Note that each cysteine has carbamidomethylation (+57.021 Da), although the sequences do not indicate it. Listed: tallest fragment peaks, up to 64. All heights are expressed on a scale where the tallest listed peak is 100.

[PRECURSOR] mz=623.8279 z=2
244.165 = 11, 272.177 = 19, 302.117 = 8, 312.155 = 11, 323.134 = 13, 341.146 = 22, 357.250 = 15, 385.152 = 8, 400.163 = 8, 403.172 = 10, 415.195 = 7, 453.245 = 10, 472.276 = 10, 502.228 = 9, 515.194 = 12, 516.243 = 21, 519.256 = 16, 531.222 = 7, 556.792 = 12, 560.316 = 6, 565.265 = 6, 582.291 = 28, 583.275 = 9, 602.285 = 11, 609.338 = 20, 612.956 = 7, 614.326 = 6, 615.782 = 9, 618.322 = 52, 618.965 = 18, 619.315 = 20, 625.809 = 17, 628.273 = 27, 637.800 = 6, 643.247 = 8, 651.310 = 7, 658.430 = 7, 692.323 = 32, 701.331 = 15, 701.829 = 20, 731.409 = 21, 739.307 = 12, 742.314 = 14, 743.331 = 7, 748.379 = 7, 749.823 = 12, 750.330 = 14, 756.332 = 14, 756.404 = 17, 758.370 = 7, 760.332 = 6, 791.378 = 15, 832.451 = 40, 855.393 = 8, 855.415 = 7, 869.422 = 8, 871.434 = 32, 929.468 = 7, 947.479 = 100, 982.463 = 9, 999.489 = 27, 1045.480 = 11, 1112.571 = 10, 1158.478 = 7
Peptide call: LWDTIVQDTR
Assignment confidence: 99%
Competing matches: none
Modified residues: none; Formula: C55H87N15O18; Mass error: +4.7 ppm; Explained intensity: 30%; Cleavages seen: 5 of 9; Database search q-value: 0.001; Observed mass: 1245.641 Da
Explained peaks: 272.177: a2, 415.195: b3, 502.228: y4-NH3, 516.243: b4, 519.256: y4, 618.322: y5, 731.409: y6, 832.451: y7, 929.468: y8-H2O, 947.479: y8

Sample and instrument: Derived from Adineta vaga. Experimental condition: material: whole animal soluble protein extract. The sample was digested using trypsin. Instrument for these spectra: timsTOF Pro.